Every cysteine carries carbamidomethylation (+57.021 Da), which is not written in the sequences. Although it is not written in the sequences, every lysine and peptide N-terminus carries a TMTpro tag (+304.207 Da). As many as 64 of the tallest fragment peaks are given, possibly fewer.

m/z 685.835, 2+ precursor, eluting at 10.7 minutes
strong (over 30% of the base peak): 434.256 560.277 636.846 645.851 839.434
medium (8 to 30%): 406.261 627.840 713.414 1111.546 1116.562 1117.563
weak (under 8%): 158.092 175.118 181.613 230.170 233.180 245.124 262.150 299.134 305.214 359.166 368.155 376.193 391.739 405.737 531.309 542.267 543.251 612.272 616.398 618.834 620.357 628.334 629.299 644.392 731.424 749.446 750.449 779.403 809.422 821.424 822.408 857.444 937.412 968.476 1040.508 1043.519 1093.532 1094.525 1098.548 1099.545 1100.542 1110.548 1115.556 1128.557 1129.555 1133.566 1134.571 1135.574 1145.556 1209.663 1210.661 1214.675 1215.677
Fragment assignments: 175.118 y1; 262.150 y2; 376.193 y3; 560.277 y5; 937.412 y8; 434.256 b1; 531.309 b2; 644.392 b3; 158.092 y1-NH3; 245.124 y2-NH3; 359.166 y3-NH3; 542.267 y5-H2O; 543.251 y5-NH3; 629.299 y6-H3PO4; 839.434 y8-H3PO4; 713.414 b4-H3PO4; 406.261 a1; 616.398 a3; 636.846 p-H3PO4 2+; 299.134 internal PSN; 305.214 whole tag
Ranked matches: {"EPLS[Phospho]PSNSR": "near certain, 99%"}
Modifications: phosphorylation on S4
Chemical formula: C48[13C]7H93N14[15N]2O22P
Theoretical neutral mass: 1369.6564 Da
Intensity explained: 58%
Cleavages seen: 7 of 8
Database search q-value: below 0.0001
From protein: ERBB receptor feedback inhibitor 1 (ERRFI1, Q9UJM3)
Stretches of unproven order: P5-S6

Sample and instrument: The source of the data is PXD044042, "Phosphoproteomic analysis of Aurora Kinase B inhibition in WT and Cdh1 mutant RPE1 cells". Material from Homo sapiens was analysed. Sample conditions: strain: RPE1; material: cells; tmt mix: wild type and Cdh1 mutant, barasertib and untreated. Peptides were generated by digestion with trypsin. Acquired on Orbitrap Eclipse with HCD.